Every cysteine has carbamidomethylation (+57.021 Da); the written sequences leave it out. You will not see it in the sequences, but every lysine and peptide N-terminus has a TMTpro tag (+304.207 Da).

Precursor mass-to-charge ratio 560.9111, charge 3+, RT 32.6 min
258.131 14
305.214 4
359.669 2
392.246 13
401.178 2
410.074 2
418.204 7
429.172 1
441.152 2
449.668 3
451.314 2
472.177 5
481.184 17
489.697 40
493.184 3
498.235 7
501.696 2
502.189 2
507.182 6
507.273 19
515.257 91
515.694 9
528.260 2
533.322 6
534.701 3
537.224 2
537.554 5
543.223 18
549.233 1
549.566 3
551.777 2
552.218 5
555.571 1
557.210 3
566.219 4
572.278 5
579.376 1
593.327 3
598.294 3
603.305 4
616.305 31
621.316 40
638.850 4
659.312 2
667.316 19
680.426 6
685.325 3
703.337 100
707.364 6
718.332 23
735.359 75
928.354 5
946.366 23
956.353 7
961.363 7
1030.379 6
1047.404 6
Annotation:
- 418.204: y3
- 515.257: y4
- 258.131: y4(2+)
- 616.305: y5
- 703.337: y6
- 946.366: y7
- 392.246: b1
- 507.273: b2
- 621.316: b3
- 735.359: b4
- 401.178: y3-NH3
- 498.235: y4-NH3
- 598.294: y5-H2O
- 685.325: y6-H2O
- 928.354: y7-H2O
- 603.305: b3-H2O
- 718.332: b4-NH3
- 961.363: b5-NH3
- 1047.404: b6-H2O
- 593.327: a3
- 707.364: a4
- 305.214: intact tag
ID: SDNNY[Phospho]STPNER
Probability: 0.99
Modifications: phosphorylation on Y5 | Molecular formula: C59[13C]7H103N18[15N]2O29P | Calculated monoisotopic mass: 1679.7113 Da | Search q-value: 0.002 | Order not shown by the fragments: N9-R11

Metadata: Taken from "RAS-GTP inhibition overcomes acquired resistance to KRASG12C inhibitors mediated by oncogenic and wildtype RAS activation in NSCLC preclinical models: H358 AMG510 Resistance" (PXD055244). Derived from Homo sapiens. Sample details: strain: NCI-H358; material: cells; mixed: parental and AMG510-resistant cells, untreated or AMG510-treated, 3 replicates each. Digest: trypsin. Recorded on Q Exactive.